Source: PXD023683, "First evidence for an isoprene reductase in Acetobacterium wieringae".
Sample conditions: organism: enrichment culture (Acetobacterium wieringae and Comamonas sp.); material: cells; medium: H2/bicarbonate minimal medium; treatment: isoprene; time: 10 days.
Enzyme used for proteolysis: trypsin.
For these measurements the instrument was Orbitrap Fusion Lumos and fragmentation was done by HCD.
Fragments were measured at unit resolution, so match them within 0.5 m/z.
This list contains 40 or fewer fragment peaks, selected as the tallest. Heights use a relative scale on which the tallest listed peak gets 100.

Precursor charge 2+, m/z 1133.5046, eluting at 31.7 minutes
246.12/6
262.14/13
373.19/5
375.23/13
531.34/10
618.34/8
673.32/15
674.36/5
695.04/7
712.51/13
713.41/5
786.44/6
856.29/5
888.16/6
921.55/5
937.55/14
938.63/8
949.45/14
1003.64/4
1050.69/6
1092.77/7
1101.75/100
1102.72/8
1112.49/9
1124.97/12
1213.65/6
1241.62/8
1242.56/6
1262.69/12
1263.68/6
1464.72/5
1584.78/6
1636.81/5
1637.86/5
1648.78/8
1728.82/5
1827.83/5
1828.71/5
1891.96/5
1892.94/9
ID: TREGNDLYYEM(+15.99)MESGVIDK (prob. 0.75); alternatively TREGNDLYYEMM(+15.99)ESGVIDK (prob. 0.25)
These differ only in where the modification sits.
Neutral mass: 2264.995 Da
Annotation (top candidate):
262.14,y2
375.23,y3
531.34,y5
618.34,y6
673.32,b6
674.36,b6 13C
695.04,b11++
786.44,b7
921.55,a8
937.55,b16-H2O++
949.45,b8
1112.49,b9
1213.65,a10
1241.62,b10
1242.56,b10 13C
1648.78,b13
1891.96,b16